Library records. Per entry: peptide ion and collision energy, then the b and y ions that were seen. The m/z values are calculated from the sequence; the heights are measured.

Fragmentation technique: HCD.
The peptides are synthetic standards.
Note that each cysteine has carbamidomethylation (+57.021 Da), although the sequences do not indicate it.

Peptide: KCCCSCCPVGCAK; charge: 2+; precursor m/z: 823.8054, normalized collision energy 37
147.1128   313 "y1"
218.1499   452 "y2"
289.1329   180 "b2"
378.1806   289 "y3"
435.2020   1000 "y4"
449.1635   94 "b3"
534.2704   128 "y5"
609.1942   52 "b4"
631.3232   855 "y6"
696.2262   111 "b5"
791.3539   204 "y7"
856.2568   129 "b6"
951.3845   141 "y8"
1016.2875   339 "b7"
1038.4165   235 "y9"
1198.4471   161 "y10"
1212.4087   45 "b9"
1358.4778   93 "y11"
1518.5084   87 "y12"

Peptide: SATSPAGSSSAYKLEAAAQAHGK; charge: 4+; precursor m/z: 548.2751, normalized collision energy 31
147.1128   24 "y1"
159.0764   331 "b2"
204.1343   102 "y2"
260.1241   118 "b3"
270.6481   12 "y5++"
306.1666   49 "y6++"
341.1932   128 "y3"
341.6852   30 "y7++"
347.1561   25 "b4"
377.2037   46 "y8++"
412.2303   122 "y4"
429.5666   12 "y12+++"
441.7250   13 "y9++"
444.2089   8 "b5"
453.2456   15 "y13+++"
482.2563   48 "y14+++"
498.2671   41 "y10++"
511.2670   27 "y15+++"
515.2460   9 "b6"
540.2889   129 "y5"
559.2848   61 "y17+++"
562.3146   79 "y11++"
572.2675   13 "b7"
582.9638   45 "y18+++"
611.3260   218 "y6"
615.3148   1000 "y19+++"
643.8462   80 "y12++"
644.3254   156 "y20+++"
679.3647   85 "y13++"
682.3631   184 "y7"
722.8808   148 "y14++"
753.4002   209 "y8"
766.3968   309 "y15++"
809.9128   82 "y16++"
838.4235   468 "y17++"
873.9421   327 "y18++"
882.4428   198 "y9"
922.4685   182 "y19++"
995.5269   176 "y10"
1123.6218   32 "y11"
1286.6852   13 "y12"

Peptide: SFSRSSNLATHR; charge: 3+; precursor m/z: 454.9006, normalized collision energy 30
156.5926   10 "y2++"
175.1190   415 "y1"
207.1164   728 "y3++"
235.1077   97 "b2"
242.6350   57 "y4++"
299.1770   65 "y5++"
312.1779   139 "y2"
383.6776   52 "b7++"
413.2256   858 "y3"
440.2196   47 "b8++"
478.2408   24 "b4"
484.2627   917 "y4"
521.2811   37 "y9++"
526.2620   8 "b10++"
564.7971   1000 "y10++"
594.7914   9 "b11++"
597.3467   141 "y5"
638.3312   184 "y11++"
652.3049   108 "b6"
711.3896   13 "y6"
766.3478   870 "b7"
879.4319   132 "b8"
885.4537   30 "y8"
950.4690   26 "b9"

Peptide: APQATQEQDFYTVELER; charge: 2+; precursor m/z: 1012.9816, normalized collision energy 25
169.0972   227 "b2"
175.1190   325 "y1"
297.1557   652 "b3"
304.1616   296 "y2"
368.1928   852 "b4"
417.2456   483 "y3"
469.2405   620 "b5"
546.2882   1000 "y4"
597.2991   528 "b6"
645.3566   396 "y5"
726.3417   566 "b7"
746.4043   812 "y6"
778.8650   36 "y12++"
829.3889   43 "y13++"
854.4003   304 "b8"
864.9074   52 "y14++"
909.4677   646 "y7"
928.9367   266 "y15++"
969.4272   469 "b9"
977.4631   958 "y16++"
1056.5360   614 "y8"
1116.4956   190 "b10"
1171.5630   677 "y9"
1279.5590   220 "b11"
1299.6216   777 "y10"
1380.6067   69 "b12"
1428.6642   896 "y11"
1479.6750   134 "b13"
1556.7228   722 "y12"
1608.7177   67 "b14"
1657.7704   685 "y13"
1721.8018   39 "b15"
1728.8075   427 "y14"
1850.8444   27 "b16"
1856.8661   152 "y15"

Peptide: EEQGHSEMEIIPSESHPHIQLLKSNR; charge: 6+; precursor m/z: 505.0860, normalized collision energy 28
175.1190   10 "y1"
259.0925   7 "b2"
376.1939   24 "y3"
402.5753   32 "y10+++"
429.7614   6 "y7++"
464.6769   20 "b8++"
477.2723   18 "y12+++"
486.3035   16 "y8++"
504.2889   34 "y4"
520.2864   9 "y13+++"
529.1982   136 "b9++"
549.2971   92 "y14+++"
554.8329   16 "y9++"
581.6481   1000 "y15+++"
585.7402   37 "b10++"
603.3593   135 "y10++"
617.3729   29 "y5"
619.3428   15 "y16+++"
671.8887   15 "y11++"
715.4048   33 "y12++"
730.4570   23 "y6"
779.9261   39 "y13++"
797.3060   13 "b7"
823.4421   100 "y14++"
858.5156   19 "y7"
928.3465   21 "b8"
971.5997   10 "y8"
1057.3892   167 "b9"
1170.4731   20 "b10"
1205.7113   10 "y10"

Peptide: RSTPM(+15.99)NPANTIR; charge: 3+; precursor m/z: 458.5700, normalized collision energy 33
175.1190   241 "y1"
221.6241   146 "b4++"
244.1404   77 "b2"
288.2030   42 "y2"
295.1418   112 "b5++"
336.1954   373 "y6++"
345.1881   812 "b3"
352.1632   76 "b6++"
389.2507   101 "y3"
442.2408   19 "b4"
503.2936   731 "y4"
574.3307   432 "y5"
589.2762   473 "b5"
671.3835   1000 "y6"
703.3192   459 "b6"
785.4265   278 "y7"

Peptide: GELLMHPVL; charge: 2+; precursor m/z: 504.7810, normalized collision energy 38
132.1019   165 "y1"
187.0713   1000 "b2"
231.1703   99 "y2"
300.1554   322 "b3"
328.2231   864 "y3"
413.2395   26 "b4"
465.2820   245 "y4"
596.3225   150 "y5"
681.3389   28 "b6"
709.4066   197 "y6"
778.3916   12 "b7"
822.4906   97 "y7"

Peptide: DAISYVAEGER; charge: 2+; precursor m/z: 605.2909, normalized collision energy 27
175.1190   35 "y1"
187.0713   218 "b2"
300.1554   203 "b3"
304.1616   13 "y2"
330.6692   2 "y6++"
361.1830   113 "y3"
387.1874   105 "b4"
412.2009   22 "y7++"
455.7169   8 "y8++"
490.2256   112 "y4"
512.2589   51 "y9++"
550.2507   27 "b5"
561.2627   394 "y5"
649.3192   26 "b6"
660.3311   398 "y6"
720.3563   8 "b7"
823.3945   343 "y7"
849.3989   4 "b8"
910.4265   1000 "y8"
1023.5106   70 "y9"

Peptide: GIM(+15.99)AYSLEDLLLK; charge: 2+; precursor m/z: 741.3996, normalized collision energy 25
147.1128   86 "y1"
171.1128   127 "b2"
260.1969   124 "y2"
318.1482   567 "b3"
373.2809   94 "y3"
389.1853   326 "b4"
486.3650   60 "y4"
547.3106   16 "y9++"
552.2487   215 "b5"
601.3920   91 "y5"
639.2807   76 "b6"
656.3469   970 "y11++"
712.8889   33 "y12++"
730.4345   232 "y6"
752.3647   29 "b7"
843.5186   247 "y7"
881.4073   20 "b8"
930.5506   1000 "y8"
996.4343   15 "b9"
1093.6140   657 "y9"
1109.5183   34 "b10"
1164.6511   608 "y10"
1222.6024   46 "b11"
1311.6865   146 "y11"
1335.6865   24 "b12"

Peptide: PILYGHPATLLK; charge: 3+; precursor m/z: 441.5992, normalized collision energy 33
147.1128   701 "y1"
187.1441   70 "y3++"
211.1441   535 "b2"
260.1969   174 "y2"
321.7129   287 "y6++"
324.2282   108 "b3"
341.1896   102 "b6++"
373.2809   56 "y3"
390.2423   173 "y7++"
418.7531   142 "y8++"
425.2345   94 "b8++"
474.3286   140 "y4"
475.7584   132 "b9++"
500.2847   425 "y9++"
532.3004   745 "b10++"
545.3657   144 "y5"
556.8268   305 "y10++"
613.3688   69 "y11++"
642.4185   1000 "y6"
681.3719   132 "b6"
836.4988   237 "y8"
999.5622   187 "y9"

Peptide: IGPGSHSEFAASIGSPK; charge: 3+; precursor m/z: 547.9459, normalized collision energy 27
147.1128   157 "y1"
171.1128   415 "b2"
244.1656   366 "y2"
251.1552   47 "y5++"
388.2191   189 "y4"
439.2425   41 "y9++"
492.2327   105 "b10++"
501.3031   127 "y5"
549.2780   51 "b6"
588.3351   277 "y6"
615.8093   100 "y12++"
659.3723   215 "y7"
687.8361   60 "y14++"
730.4094   144 "y8"
736.3624   503 "y15++"
764.8732   1000 "y16++"
877.4778   63 "y9"
983.4581   85 "b10"

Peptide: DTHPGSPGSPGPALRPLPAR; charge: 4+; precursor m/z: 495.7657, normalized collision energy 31
172.1080   14 "y3++"
175.1190   66 "y1"
298.1272   5 "b6++"
330.8784   106 "y9+++"
343.2088   14 "y3"
346.6536   6 "b7++"
349.8856   5 "y10+++"
354.1408   100 "b3"
375.1643   14 "b8++"
382.2365   286 "y11+++"
411.2472   8 "y12+++"
411.7690   22 "y7++"
418.6803   23 "b9++"
447.2876   60 "y8++"
462.6053   18 "y14+++"
495.8140   541 "y9++"
508.2150   24 "b5"
524.3247   610 "y10++"
553.3456   68 "y5"
572.8511   1000 "y11++"
595.2471   163 "b6"
616.3671   89 "y12++"
644.8779   114 "y13++"
693.4042   17 "y14++"
749.3213   153 "b8"
836.3533   74 "b9"

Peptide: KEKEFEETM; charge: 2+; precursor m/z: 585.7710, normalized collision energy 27
150.0583   587 "y1"
251.1060   1000 "y2"
258.1448   74 "b2"
380.1486   58 "y3"
386.2398   84 "b3"
396.2003   35 "b6++"
460.7216   173 "b7++"
509.1912   40 "y4"
511.2455   666 "b8++"
515.2824   108 "b4"
656.2596   38 "y5"
662.3508   139 "b5"
785.3022   31 "y6"
791.3934   313 "b6"
913.3972   168 "y7"
920.4360   918 "b7"
1021.4836   359 "b8"
1042.4397   198 "y8"